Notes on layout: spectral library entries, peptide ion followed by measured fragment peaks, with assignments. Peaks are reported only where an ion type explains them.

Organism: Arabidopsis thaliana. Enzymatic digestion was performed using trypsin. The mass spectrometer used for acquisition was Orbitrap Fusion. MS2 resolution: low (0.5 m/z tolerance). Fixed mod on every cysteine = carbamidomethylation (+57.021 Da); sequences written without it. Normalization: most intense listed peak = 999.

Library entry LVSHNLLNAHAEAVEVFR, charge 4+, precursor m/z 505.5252
175.12 249 y1
185.16 463 a2
213.18 127 b2
219.17 135 b4^2
322.01 437 y2
421.26 352 y3
473.00 345 b9-H2O^2
550.24 381 y4
550.62 396 b10^2
602.98 434 y16^3
636.31 971 y17^3
650.34 719 b12^2
664.38 229 b6
685.91 999 b13^2
735.27 190 y13^2 or b14^2
791.93 274 y14^2
849.41 319 y7
920.69 275 y8
1057.55 211 y9
Conf.: almost certain